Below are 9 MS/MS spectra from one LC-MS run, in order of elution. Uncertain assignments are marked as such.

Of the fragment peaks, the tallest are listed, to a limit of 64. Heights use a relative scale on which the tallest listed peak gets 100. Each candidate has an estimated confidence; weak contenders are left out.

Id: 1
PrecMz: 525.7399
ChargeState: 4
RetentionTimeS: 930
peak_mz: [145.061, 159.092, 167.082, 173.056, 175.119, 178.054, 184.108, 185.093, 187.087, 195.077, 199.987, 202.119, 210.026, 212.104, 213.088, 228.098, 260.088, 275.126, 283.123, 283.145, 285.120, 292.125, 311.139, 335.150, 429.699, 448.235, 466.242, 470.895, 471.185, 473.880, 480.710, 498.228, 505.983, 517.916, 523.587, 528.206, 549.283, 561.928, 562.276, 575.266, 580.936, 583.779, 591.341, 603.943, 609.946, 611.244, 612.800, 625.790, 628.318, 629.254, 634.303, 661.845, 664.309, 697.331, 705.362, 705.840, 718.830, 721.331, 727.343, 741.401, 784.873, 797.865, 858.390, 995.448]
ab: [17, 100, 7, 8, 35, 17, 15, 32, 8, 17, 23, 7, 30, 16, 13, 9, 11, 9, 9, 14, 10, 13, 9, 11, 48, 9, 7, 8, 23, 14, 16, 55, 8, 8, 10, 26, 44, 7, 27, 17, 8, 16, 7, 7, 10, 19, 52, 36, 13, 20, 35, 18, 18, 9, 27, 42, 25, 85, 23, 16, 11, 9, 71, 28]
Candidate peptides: no peptide assigned
Measured neutral mass: 2098.930 Da

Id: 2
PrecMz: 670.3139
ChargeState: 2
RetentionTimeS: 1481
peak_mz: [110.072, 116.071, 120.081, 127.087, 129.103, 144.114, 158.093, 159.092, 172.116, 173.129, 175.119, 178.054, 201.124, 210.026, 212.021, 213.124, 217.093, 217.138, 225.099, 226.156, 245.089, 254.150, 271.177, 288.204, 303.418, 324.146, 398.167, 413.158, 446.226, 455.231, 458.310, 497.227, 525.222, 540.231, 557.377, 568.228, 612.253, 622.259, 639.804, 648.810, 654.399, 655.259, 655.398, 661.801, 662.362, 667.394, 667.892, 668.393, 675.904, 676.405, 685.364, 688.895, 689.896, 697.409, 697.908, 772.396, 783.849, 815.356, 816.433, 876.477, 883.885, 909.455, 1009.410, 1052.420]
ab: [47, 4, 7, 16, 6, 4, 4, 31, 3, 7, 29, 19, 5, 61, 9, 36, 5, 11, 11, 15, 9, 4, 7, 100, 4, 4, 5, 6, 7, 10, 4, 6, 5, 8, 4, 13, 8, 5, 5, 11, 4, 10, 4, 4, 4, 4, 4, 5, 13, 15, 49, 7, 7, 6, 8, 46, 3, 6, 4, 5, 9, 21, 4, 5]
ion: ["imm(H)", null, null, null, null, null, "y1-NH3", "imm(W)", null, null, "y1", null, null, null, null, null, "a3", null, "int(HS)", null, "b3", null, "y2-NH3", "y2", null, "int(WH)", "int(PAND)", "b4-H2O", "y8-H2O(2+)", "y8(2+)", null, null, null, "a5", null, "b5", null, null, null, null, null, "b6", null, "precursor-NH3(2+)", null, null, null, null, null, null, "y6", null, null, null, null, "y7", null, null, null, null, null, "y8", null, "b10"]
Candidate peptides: {"[+43.0058]-GGSWHSPANDIR": "moderate, 75%"}
Measured neutral mass: 1338.613 Da

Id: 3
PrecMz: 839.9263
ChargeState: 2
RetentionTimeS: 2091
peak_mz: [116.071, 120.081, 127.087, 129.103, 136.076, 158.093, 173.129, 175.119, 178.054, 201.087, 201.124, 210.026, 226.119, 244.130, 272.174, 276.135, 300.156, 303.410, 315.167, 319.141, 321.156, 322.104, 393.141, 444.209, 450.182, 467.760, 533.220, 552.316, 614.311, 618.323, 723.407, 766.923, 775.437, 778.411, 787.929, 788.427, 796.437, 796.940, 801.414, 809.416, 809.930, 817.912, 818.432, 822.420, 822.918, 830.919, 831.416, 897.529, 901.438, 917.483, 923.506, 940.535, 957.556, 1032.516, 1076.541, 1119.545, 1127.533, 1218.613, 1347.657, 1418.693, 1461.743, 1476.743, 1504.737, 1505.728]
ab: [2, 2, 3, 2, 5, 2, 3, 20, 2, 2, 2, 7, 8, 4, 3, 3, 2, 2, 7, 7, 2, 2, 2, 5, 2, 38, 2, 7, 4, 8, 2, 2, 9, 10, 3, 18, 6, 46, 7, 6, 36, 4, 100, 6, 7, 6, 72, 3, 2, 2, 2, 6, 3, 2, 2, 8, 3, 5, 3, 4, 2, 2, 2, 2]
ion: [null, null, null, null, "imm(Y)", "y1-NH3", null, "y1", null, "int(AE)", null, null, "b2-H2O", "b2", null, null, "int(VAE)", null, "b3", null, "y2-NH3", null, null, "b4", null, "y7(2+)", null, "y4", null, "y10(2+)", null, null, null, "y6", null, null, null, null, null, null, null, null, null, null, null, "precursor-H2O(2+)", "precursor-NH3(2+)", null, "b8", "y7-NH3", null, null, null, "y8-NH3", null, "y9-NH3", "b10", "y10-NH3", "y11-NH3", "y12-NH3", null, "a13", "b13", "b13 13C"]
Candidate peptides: {"[+43.0058]-TVAEVSDRPELTYR": "high, 90%"}
Calculated monoisotopic mass: 1677.8322 Da; Precursor error: +3.5 ppm; Cleavages seen: 7 of 13; Source protein: Putative Peptidase M48, Ste24p (Modular protein) (NITINOP_0597, A0A0S4KT78); Protein positions: 131-144; Measured neutral mass: 1677.838 Da

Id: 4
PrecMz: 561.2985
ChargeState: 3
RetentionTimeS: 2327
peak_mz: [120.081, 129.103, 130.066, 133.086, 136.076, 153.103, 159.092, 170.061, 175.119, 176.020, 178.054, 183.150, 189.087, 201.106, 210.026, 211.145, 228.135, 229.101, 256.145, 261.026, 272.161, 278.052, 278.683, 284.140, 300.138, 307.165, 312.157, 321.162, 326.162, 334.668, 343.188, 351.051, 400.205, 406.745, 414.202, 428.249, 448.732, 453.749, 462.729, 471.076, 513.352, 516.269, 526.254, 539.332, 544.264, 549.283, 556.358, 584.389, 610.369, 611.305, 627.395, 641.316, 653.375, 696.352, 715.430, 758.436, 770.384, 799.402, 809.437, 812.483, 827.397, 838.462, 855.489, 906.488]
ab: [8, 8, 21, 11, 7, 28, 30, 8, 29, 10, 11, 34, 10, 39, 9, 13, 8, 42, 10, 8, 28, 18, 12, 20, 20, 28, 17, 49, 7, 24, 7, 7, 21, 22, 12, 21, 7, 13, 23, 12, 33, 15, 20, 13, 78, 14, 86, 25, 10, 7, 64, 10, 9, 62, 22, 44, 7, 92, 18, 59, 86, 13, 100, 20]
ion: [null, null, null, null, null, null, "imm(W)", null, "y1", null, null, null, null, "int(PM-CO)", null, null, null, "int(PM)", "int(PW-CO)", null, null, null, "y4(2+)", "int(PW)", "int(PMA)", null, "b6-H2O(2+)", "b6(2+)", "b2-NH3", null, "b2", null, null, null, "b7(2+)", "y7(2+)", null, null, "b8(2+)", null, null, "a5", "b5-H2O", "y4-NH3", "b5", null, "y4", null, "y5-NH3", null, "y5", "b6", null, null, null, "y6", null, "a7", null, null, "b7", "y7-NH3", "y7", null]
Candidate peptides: {"WRGGSPWPMAPK[+43.0058]LR": "high, 90%"}
Calculated monoisotopic mass: 1680.8671 Da; Precursor error: +3.9 ppm; Cleavages seen: 8 of 13; Source protein: Hemerythrin-like domain-containing protein (NITINOP_0167, A0A0S4KLA6); Protein positions: 67-80; Measured neutral mass: 1680.874 Da

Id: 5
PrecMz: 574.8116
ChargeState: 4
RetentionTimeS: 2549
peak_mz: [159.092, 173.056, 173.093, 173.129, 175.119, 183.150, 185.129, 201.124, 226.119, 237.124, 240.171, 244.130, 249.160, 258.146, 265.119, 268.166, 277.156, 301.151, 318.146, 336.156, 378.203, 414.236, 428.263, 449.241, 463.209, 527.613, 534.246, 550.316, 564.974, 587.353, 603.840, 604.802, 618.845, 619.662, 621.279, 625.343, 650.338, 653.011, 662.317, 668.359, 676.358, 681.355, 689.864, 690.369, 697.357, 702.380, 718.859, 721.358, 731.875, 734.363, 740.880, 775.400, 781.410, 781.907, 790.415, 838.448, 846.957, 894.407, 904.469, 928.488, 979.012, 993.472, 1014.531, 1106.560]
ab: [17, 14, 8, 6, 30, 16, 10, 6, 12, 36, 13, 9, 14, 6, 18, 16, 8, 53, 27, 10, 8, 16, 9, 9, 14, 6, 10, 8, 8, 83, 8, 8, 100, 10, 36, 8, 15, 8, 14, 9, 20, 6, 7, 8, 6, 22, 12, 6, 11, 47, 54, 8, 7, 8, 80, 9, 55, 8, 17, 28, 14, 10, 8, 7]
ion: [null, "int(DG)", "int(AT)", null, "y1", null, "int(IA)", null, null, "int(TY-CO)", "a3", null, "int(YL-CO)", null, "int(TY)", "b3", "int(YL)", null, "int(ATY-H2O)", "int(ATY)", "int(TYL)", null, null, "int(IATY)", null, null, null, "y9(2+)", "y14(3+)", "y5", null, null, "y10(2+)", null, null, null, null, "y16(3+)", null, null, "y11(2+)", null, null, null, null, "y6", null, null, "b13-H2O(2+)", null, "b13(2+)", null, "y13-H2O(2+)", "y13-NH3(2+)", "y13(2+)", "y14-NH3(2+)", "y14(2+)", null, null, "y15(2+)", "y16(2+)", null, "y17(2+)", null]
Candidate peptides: {"GPIATYLVEDHRQLDGLLER selected as M+1": "very high, 99%"}
Calculated monoisotopic mass: 2294.2019 Da; Cleavages seen: 12 of 19; Source protein: Hemerythrin-like domain-containing protein (NITINOP_0167, A0A0S4KLA6); Protein positions: 10-29; Measured neutral mass: 2295.217 Da (M+1 peak)

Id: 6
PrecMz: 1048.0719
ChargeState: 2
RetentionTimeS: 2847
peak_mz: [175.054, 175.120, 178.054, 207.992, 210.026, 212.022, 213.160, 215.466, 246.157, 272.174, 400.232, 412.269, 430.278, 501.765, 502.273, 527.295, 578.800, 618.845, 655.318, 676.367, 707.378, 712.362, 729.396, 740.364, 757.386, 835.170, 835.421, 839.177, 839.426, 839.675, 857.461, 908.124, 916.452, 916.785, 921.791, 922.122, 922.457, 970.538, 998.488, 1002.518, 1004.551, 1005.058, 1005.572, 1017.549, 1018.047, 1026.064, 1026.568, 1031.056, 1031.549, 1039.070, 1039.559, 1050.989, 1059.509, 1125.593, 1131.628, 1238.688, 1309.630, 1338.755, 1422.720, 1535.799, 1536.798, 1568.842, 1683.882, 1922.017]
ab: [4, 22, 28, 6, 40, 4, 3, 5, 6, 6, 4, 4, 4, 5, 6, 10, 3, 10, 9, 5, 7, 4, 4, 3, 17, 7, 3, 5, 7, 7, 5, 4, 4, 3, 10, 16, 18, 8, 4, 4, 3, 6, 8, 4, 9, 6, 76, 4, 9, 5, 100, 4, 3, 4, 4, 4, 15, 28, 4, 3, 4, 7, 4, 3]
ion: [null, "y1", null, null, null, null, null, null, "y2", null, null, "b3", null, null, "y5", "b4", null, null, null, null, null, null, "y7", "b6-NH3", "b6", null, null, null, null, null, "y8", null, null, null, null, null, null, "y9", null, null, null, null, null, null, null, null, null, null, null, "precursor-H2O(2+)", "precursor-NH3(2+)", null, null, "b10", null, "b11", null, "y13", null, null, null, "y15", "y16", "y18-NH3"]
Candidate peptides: {"[+43.0058]-IVRDTEPTGIIQQVGAQAR": "high, 85%"}
Calculated monoisotopic mass: 2094.1182 Da; Precursor error: +5.3 ppm; Cleavages seen: 9 of 18; Source protein: Putative Type IV pilus assembly protein PilY1 (NITINOP_1157, A0A0S4KUQ9); Protein positions: 262-280; Measured neutral mass: 2094.129 Da

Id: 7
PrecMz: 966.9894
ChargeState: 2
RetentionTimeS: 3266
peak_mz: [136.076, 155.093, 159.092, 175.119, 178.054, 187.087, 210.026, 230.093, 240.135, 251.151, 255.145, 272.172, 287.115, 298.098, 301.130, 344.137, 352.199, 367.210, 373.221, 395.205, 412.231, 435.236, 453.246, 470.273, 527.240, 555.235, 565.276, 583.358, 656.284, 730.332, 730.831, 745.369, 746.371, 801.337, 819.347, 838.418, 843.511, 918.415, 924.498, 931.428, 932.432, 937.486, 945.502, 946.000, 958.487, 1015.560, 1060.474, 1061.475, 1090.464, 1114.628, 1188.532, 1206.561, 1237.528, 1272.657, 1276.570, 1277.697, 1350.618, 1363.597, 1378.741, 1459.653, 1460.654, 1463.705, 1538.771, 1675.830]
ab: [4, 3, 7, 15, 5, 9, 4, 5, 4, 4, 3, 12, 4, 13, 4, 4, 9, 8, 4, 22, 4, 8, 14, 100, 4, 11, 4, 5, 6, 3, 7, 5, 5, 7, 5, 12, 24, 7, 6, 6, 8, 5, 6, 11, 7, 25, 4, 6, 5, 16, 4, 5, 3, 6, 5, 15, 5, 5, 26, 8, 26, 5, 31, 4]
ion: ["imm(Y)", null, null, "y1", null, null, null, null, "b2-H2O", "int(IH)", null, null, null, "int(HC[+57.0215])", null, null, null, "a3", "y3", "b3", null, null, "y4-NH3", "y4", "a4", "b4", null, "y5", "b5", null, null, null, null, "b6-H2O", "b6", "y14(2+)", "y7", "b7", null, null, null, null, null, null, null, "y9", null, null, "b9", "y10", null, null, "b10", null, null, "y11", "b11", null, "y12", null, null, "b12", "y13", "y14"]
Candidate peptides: {"[+43.0058]-TIHC[+57.0215]TYVGDFLIPPTR": "high, 85%"}
Calculated monoisotopic mass: 1931.9564 Da; Precursor error: +4.1 ppm; Cleavages seen: 12 of 15; Source protein: Uncharacterized protein (NITINOP_0475, A0A0S4KT03); Protein positions: 13-28; Measured neutral mass: 1931.964 Da

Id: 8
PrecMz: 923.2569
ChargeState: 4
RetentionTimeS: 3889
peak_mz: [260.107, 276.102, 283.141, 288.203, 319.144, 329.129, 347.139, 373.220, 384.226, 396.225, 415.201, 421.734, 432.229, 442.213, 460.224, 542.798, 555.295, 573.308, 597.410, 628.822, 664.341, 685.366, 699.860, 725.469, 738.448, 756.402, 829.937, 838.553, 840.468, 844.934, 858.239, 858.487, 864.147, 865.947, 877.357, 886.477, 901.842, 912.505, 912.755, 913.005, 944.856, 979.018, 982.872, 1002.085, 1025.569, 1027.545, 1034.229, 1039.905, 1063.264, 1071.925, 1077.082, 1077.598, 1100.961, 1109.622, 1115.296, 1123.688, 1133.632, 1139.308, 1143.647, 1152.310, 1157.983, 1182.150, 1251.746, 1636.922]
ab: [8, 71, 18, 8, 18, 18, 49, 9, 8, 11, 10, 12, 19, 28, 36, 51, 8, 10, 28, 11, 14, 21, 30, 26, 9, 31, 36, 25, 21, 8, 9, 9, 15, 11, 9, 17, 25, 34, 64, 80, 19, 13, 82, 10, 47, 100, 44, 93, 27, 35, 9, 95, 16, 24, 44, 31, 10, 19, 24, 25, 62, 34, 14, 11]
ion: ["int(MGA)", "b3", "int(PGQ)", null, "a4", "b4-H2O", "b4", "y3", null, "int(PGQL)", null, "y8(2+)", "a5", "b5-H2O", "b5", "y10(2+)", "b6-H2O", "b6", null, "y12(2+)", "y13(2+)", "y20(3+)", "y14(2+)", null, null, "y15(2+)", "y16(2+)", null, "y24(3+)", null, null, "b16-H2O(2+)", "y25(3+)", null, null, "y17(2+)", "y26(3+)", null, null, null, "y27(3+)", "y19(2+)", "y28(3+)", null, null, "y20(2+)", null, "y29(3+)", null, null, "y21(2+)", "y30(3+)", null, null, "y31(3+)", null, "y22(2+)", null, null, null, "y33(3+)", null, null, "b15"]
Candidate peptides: {"SMGALIK[+43.0058]NELARPIVPGQLFLAAGDIEANAGRPTR": "high, 85%"}
Calculated monoisotopic mass: 3688.9835 Da; Precursor error: +4.1 ppm; Cleavages seen: 23 of 34; Source protein: Urease subunit beta (ureB, A0A0S4KYM1); Protein positions: 18-52; Measured neutral mass: 3688.998 Da

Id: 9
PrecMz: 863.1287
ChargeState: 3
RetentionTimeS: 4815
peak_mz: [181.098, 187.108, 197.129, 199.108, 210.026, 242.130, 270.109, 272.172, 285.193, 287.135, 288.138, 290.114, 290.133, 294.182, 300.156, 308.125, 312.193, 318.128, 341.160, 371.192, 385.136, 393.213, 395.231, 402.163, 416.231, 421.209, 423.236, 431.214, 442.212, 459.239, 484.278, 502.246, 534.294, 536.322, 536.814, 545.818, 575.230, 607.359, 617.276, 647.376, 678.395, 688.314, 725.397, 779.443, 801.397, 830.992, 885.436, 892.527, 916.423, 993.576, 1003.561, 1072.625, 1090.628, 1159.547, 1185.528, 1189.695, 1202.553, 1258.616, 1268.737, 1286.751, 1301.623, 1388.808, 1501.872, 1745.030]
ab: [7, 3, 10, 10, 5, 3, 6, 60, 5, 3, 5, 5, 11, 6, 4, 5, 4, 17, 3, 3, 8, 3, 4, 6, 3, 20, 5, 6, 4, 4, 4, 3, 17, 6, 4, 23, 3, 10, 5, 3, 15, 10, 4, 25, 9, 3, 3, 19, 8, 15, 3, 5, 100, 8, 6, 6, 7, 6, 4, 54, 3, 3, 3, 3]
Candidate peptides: none found
Measured neutral mass: 2586.364 Da

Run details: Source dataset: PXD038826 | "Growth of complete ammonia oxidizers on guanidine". Sample species: Candidatus Nitrospira inopinata. Cleaved with trypsin. Run on Q Exactive HF, fragmented with HCD.